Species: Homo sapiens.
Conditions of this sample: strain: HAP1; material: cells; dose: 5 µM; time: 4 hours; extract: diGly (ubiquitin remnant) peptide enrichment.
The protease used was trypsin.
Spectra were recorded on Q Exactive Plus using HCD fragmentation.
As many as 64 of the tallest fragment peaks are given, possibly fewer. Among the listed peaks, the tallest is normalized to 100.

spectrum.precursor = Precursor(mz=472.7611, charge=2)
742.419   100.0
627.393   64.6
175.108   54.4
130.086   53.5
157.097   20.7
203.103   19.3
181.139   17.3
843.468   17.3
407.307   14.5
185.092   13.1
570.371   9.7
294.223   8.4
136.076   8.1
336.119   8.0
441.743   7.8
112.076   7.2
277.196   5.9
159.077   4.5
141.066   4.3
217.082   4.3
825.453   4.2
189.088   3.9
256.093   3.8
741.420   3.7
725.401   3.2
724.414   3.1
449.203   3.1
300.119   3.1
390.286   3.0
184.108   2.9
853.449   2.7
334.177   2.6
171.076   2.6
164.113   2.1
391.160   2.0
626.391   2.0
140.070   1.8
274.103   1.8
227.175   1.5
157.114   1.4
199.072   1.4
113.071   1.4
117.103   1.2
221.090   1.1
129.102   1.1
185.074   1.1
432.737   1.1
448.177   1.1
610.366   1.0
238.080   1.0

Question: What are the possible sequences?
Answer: TTDGYLLR(+6.02)
ID confidence: almost certain, 99%
Other possibilities: none found

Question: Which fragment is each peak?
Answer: 136.076 -> immonium Y | 164.113 -> y1-NH3 | 175.108 -> a2 | 181.139 -> y1 | 185.092 -> b2-H2O | 189.088 -> int. TD-CO | 199.072 -> int. TD-H2O | 203.103 -> b2 | 217.082 -> int. TD | 221.090 -> int. GY | 227.175 -> int. LL | 256.093 -> int. TDG-H2O | 274.103 -> int. TDG | 277.196 -> y2-NH3 | 294.223 -> y2 | 300.119 -> b3-H2O | 334.177 -> int. GYL | 336.119 -> int. DGY | 407.307 -> y3 | 449.203 -> int. DGYL | 570.371 -> y4 | 610.366 -> y5-NH3 | 627.393 -> y5 | 724.414 -> y6-H2O | 742.419 -> y6 | 825.453 -> y7-H2O | 843.468 -> y7

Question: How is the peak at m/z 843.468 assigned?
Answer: m/z 843.468 corresponds to y7, i.e. the last 7 residues (TDGYLLR), charge 1+.